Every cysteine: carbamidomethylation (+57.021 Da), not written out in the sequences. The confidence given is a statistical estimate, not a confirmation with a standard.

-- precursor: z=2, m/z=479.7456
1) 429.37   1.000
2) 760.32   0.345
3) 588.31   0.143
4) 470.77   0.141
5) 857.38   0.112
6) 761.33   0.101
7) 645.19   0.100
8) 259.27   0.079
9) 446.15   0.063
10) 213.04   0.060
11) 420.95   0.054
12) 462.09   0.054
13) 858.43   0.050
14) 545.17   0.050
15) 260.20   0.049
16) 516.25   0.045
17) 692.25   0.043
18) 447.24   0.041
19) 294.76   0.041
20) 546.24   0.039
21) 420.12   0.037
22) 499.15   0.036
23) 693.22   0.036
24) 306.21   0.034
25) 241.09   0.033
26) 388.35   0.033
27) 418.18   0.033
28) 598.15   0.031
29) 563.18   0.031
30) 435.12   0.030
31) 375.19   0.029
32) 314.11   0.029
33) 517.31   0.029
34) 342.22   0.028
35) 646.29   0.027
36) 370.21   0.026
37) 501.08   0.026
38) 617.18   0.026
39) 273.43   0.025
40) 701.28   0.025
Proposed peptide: TPDEQQLK
Chance of being right: 99%
Elemental formula: C40H67N11O16 | Calculated mass: 957.4767 Da | Mass error: -0.1 ppm | Intensity explained: 65% | Bond coverage: 6 of 7 | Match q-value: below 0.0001 | From protein: ATP-dependent protease PrkA (prkA, P39134) | Position in protein: 591-598 | Taxon: Bacillus subtilis | Neutral mass: 957.477 Da
Identified fragments: 429.37 [y7 2+], 760.32 [y6], 470.77 [parent-H2O 2+], 857.38 [y7], 761.33 [y6 isotope], 645.19 [y5], 858.43 [y7 isotope], 260.20 [y2], 516.25 [y4], 499.15 [y4-NH3], 388.35 [y3], 314.11 [b3], 646.29 [y5 isotope], 370.21 [y3-H2O]

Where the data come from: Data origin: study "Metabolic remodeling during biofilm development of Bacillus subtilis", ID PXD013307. Sample source (organism): Bacillus subtilis subsp. subtilis NCIB 3610 = ATCC 6051 = DSM 10. Sample details: strain: NCIB 3610; material: pellicle biofilm cells; time: 32 h. Digestion: trypsin. Fragmentation = HCD. Fragments were measured at unit resolution, so match them within 0.5 m/z.